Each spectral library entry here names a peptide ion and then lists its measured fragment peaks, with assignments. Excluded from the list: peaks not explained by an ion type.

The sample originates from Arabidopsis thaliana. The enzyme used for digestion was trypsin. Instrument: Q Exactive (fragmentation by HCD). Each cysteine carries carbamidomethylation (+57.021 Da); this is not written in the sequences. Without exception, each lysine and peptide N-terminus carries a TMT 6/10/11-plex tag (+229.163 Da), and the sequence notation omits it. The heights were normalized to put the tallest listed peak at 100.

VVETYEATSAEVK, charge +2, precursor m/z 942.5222
230.170 : 100% [whole tag]
301.243 : 43% [a1]
329.238 : 81% [b1]
376.275 : 60% [y1]
400.313 : 8% [a2]
428.307 : 46% [b2]
475.344 : 42% [y2]
529.355 : 11% [a3]
557.350 : 57% [b3]
586.375 : 4% [y3-H2O]
604.387 : 22% [y3]
630.402 : 7% [a4]
640.389 : 5% [b4-H2O]
658.398 : 39% [b4]
675.424 : 22% [y4]
762.456 : 30% [y5]
793.469 : 8% [a5]
803.452 : 7% [b5-H2O]
821.461 : 23% [b5]
863.505 : 29% [y6]
922.510 : 8% [a6]
933.519 : 29% [precursor-H2O^2]
934.536 : 49% [y7]
950.503 : 42% [b6]
1021.540 : 24% [b7]
1063.584 : 21% [y8]
1104.584 : 4% [b8-H2O]
1122.587 : 14% [b8]
1191.617 : 7% [b9-H2O]
1209.622 : 7% [b9]
1226.646 : 17% [y9]
1262.654 : 7% [b10-H2O]
1280.653 : 4% [b10]
1327.697 : 17% [y10]
1409.703 : 10% [b11]
1456.743 : 6% [y11]
Assignment confidence: firm

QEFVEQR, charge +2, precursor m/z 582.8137
120.080 : 5% [Imm-F]
158.092 : 12% [y1-NH3]
175.119 : 54% [y1]
230.170 : 74% [whole tag]
285.167 : 6% [y2-H2O]
286.149 : 18% [y2-NH3]
303.177 : 100% [y2]
330.234 : 12% [a1]
358.228 : 22% [b1]
432.219 : 5% [y3]
459.280 : 6% [a2]
487.272 : 41% [b2]
531.290 : 6% [y4]
574.301 : 14% [precursor-NH3^2]
606.347 : 10% [a3]
634.341 : 67% [b3]
678.357 : 19% [y5]
705.415 : 12% [a4]
733.408 : 54% [b4]
807.396 : 28% [y6]
862.449 : 76% [b5]
973.479 : 4% [b6-NH3]
Assignment confidence: firm

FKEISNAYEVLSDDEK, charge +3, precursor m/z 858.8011
136.076 : 31% [Imm-Y]
230.170 : 66% [whole tag]
376.274 : 54% [y1]
432.271 : 11% [b3^2]
505.319 : 27% [y2]
589.353 : 30% [b6^2]
620.338 : 15% [y3]
624.872 : 38% [b7^2]
625.370 : 40% [b7^2 isotope]
706.402 : 39% [b8^2]
735.368 : 19% [y4]
770.923 : 81% [b9^2]
771.425 : 100% [b9^2 isotope]
805.385 : 18% [y5-NH3]
820.465 : 36% [b10^2]
822.403 : 51% [y5]
935.496 : 31% [y6]
1026.520 : 20% [b14-H2O^2]
1034.549 : 18% [y7]
1035.540 : 15% [b14^2]
1163.582 : 10% [y8]
1164.595 : 13% [y8 isotope]
1397.723 : 8% [y10]
Assignment confidence: firm